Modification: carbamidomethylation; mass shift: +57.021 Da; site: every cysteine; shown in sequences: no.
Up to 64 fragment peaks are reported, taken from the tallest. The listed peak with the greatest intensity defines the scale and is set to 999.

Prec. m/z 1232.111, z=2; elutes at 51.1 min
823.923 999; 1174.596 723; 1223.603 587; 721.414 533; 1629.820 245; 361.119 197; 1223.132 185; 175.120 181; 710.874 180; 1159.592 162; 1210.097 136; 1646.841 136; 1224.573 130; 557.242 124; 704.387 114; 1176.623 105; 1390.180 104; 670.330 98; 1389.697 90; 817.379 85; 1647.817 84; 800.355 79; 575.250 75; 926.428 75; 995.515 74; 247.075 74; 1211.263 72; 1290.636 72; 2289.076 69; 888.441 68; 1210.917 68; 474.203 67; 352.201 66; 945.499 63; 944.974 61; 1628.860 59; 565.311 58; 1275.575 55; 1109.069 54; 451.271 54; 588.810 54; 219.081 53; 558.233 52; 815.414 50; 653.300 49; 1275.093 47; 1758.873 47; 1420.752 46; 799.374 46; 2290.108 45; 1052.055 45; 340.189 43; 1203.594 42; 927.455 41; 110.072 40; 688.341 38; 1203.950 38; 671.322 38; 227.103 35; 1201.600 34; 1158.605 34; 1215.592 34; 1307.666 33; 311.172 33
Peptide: DMNLTLEPEIMPAATDNRYIR
How sure: very strong
Could also be: none
Molecular formula: C105H171N29O35S2 | Calculated mass: 2462.1934 Da | Bonds covered: 13 of 20 | Species: Homo sapiens
Interpreted peaks:
* 823.923 = y14²⁺
* 1174.596 = y20²⁺
* 1223.603 = parent-NH3²⁺
* 721.414 = y5
* 1629.820 = y14-NH3
* 361.119 = b3
* 175.120 = y1
* 710.874 = y12²⁺
* 1159.592 = y10-NH3
* 1646.841 = y14
* 557.242 = b5-H2O
* 704.387 = y5-NH3
* 1176.623 = y10
* 670.330 = b6-H2O
* 817.379 = b7
* 800.355 = b7-NH3
* 575.250 = b5
* 995.515 = y17²⁺
* 247.075 = b2
* 1290.636 = y11-NH3
* 2289.076 = b20
* 888.441 = y15²⁺
* 474.203 = b4
* 944.974 = y16²⁺
* 1109.069 = y19²⁺
* 451.271 = y3
* 588.810 = y10²⁺
* 219.081 = a2
* 558.233 = b5-NH3
* 815.414 = y14-NH3²⁺
* 1758.873 = y15-NH3
* 1420.752 = y12
* 799.374 = b7-H2O
* 1052.055 = y18²⁺
* 340.189 = internal-LEP
* 688.341 = b6
* 227.103 = internal-EP
* 1158.605 = y10-H2O
* 1307.666 = y11

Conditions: Sample species: Homo sapiens. For digestion, trypsin was used. The fragmentation method was HCD.